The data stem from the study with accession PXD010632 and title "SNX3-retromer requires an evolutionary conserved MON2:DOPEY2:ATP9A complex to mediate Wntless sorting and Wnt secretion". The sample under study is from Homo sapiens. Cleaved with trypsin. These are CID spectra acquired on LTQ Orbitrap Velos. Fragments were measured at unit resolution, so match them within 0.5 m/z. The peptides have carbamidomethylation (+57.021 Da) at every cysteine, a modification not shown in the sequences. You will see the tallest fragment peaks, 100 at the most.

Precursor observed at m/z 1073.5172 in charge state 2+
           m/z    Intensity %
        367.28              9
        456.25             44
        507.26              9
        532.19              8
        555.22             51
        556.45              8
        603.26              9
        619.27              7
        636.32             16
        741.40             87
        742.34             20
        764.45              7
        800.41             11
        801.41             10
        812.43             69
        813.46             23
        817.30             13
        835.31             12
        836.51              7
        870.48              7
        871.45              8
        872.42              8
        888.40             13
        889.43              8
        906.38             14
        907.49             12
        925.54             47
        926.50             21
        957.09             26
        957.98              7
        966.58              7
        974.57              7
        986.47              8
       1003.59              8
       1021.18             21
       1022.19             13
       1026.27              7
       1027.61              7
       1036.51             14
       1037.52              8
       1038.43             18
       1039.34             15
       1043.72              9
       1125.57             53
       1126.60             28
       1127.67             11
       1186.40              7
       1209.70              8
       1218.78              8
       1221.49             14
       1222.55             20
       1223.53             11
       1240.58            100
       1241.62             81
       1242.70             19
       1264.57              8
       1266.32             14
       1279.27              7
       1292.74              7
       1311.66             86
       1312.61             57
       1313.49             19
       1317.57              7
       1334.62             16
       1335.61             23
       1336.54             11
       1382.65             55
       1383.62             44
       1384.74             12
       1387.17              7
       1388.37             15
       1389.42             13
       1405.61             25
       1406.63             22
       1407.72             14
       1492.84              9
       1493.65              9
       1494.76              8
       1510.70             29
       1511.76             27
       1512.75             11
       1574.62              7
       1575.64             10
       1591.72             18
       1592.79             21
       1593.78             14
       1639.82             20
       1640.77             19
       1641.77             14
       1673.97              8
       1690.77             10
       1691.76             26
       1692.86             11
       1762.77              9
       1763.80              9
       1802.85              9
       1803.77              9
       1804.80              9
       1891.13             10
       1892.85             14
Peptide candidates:
1. SQQYEQAADAELAWVAETK(+8.01) (0.99)
Modifications: a heavy SILAC label on K19
Theoretical neutral mass: 2145.0106 Da
Precursor error: +4.3 ppm
Bonds covered: 12 of 18
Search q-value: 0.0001
Protein match: Microtubule-actin cross-linking factor 1, isoforms 6/7 (MACF1, O94854)
Protein's organism: Homo sapiens
Order not shown by the fragments: S1-Q3, A10-E11, A16-K19
Interpreted peaks:
  456.25 y4+
  555.22 y5+ +V
  741.40 y6+ +W
  812.43 y7+ +A
  925.54 y8+ +L
  1125.57 y10+ +AE
  1240.58 y11+ +D
  1311.66 y12+ +A
  1382.65 y13+ +A
  1510.70 y14+ +Q
  1639.82 y15+ +E
  1802.85 y16+ +Y
  507.26 b4+
  636.32 b5+ +E
  764.45 b6+ +Q
  835.31 b7+ +A
  906.38 b8+ +A
  1221.49 b11+ +DAE
  1334.62 b12+ +L
  1405.61 b13+ +A
  1591.72 b14+ +W
  1690.77 b15+ +V
  1036.51 y9-H2O+
  1222.55 y11-H2O+
  619.27 b5-NH3+
  817.30 b7-H2O+
  888.40 b8-H2O+
  1003.59 b9-H2O+
  1317.57 b12-NH3+
  1574.62 b14-NH3+
  742.34 y6+ isotope
  813.46 y7+ isotope
  836.51 b7+ isotope
  926.50 y8+ isotope
  1126.60 y10+ isotope
  1241.62 y11+ isotope
  1312.61 y12+ isotope
  1383.62 y13+ isotope
  1406.63 b13+ isotope
  1511.76 y14+ isotope
  1592.79 b14+ isotope
  1640.77 y15+ isotope
  1803.77 y16+ isotope